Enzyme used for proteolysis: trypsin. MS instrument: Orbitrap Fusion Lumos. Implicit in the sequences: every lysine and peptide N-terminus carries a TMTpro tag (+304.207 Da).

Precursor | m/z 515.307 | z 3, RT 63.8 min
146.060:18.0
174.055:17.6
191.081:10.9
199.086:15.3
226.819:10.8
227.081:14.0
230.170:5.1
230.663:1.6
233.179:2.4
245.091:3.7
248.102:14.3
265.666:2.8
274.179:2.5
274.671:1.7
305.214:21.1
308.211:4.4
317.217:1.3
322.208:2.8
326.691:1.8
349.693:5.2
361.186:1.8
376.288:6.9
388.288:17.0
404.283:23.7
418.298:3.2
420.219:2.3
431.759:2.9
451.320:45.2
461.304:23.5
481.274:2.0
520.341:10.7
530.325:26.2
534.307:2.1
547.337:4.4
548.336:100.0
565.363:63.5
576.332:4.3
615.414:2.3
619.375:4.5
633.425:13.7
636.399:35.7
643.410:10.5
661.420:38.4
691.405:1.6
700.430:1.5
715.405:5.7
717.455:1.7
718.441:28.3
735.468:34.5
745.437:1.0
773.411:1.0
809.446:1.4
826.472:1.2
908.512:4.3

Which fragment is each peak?
internal-GW[Trp->Kynurenin] at 248.102, y(2)-NH3(2+) at 274.671, whole tag at 305.214, internal-LGW[Trp->Kynurenin] at 361.186, a(1) at 376.288, b(1) at 404.283, y(1) at 451.320, b(2) at 461.304, a(3) at 520.341, b(3)-H2O at 530.325, b(3) at 548.336, y(2) at 565.363, y(3)-NH3 at 619.375, a(4) at 633.425, y(3) at 636.399, b(4)-H2O at 643.410, b(4) at 661.420, b(5)-H2O at 700.430, b(5) at 718.441, y(4)-NH3 at 809.446, y(4) at 826.472, b(6) at 908.512

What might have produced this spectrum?
VGSLGW[Trp->Kynurenin]ANK
How sure: fairly confident
Could also be: none in contention

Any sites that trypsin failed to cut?
No missed cleavages.